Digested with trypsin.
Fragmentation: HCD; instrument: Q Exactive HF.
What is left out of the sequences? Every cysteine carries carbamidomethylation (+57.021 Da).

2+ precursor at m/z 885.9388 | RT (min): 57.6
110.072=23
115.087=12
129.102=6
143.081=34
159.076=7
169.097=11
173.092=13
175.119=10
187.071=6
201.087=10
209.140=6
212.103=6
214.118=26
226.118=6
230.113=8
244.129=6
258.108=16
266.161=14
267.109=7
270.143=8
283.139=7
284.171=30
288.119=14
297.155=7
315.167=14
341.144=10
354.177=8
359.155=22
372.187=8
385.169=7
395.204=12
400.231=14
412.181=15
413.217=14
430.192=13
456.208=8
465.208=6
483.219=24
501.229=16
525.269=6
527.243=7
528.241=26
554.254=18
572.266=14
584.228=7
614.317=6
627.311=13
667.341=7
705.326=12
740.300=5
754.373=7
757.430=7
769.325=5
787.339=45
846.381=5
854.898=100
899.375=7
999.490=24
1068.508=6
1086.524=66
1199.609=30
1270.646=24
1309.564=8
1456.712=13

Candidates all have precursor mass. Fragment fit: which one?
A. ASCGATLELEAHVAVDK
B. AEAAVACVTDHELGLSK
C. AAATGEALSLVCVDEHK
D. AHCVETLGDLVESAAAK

Candidate C.

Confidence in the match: very strong, 99%
Peak assignments:
- 110.072: imm H
- 115.087: a2
- 129.102: y1-H2O
- 143.081: b2
- 159.076: internal TG
- 173.092: internal AT
- 187.071: internal GE
- 201.087: internal EA
- 212.103: internal ATG-H2O
- 214.118: b3
- 226.118: internal AAT-H2O
- 230.113: internal ATG
- 244.129: internal AAT
- 258.108: internal GEA
- 266.161: y2-H2O
- 267.109: internal EH
- 284.171: y2
- 288.119: internal TGE
- 297.155: b4-H2O
- 315.167: b4
- 354.177: b5-H2O
- 359.155: internal ATGE
- 372.187: b5
- 395.204: y3-H2O
- 413.217: y3
- 483.219: b6-H2O
- 501.229: b6
- 528.241: y4
- 554.254: b7-H2O
- 572.266: b7
- 627.311: y5
- 667.341: b8-H2O
- 754.373: b9-H2O
- 769.325: y6-H2O
- 787.339: y6
- 999.490: y8
- 1068.508: y9-H2O
- 1086.524: y9
- 1199.609: y10
- 1270.646: y11
- 1456.712: y13